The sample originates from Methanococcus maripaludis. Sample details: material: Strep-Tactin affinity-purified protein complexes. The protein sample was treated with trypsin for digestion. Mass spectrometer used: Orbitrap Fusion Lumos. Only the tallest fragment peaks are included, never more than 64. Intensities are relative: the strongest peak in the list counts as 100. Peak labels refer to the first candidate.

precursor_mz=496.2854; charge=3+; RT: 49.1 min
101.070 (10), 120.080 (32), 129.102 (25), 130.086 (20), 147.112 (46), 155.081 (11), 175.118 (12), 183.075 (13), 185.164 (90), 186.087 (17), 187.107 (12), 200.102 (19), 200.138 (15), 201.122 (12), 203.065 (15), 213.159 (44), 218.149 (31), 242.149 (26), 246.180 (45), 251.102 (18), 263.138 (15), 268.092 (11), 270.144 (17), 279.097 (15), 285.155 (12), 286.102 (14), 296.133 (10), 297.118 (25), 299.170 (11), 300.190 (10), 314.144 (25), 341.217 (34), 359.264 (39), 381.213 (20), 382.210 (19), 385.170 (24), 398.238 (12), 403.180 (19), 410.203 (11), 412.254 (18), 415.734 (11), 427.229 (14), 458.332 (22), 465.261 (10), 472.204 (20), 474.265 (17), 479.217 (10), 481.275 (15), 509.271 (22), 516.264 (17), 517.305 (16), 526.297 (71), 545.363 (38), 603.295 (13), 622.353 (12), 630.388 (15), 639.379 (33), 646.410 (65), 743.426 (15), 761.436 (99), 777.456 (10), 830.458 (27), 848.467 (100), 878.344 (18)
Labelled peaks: y1+ at 147.112 | y2+ at 246.180 | y3+ at 359.264 | y4+ at 458.332 | y5+ at 545.363 | y6+ at 646.410 | y7+ at 761.436 | y8+ at 848.467 | y9++ at 481.275 | b2+ at 213.159 | b3+ at 341.217 | b4+ at 412.254 | b5+ at 526.297 | b6+ at 639.379 | y1-H2O+ at 129.102 | y1-NH3+ at 130.086 | y7-H2O+ at 743.426 | y8-H2O+ at 830.458 | y8-H2O++ at 415.734 | b5-NH3+ at 509.271 | b6-NH3+ at 622.353 | a2+ at 185.164 | int AN at 186.087 | int SV at 187.107 | int QA at 200.102 | int IS at 201.122 | int SD at 203.065 | int LQ at 242.149 | int ANI at 299.170 | int SVI at 300.190 | int QAN at 314.144 | int DTSV at 403.180 | int LQAN at 427.229 | Q immonium at 101.070
Putative peptide: VLQANISDTSVIVK
Assignment confidence: 99%
Modified residues: none; Mass error: -4.0 ppm; Observed mass: 1485.834 Da; Residues the ladder does not order: V1-L2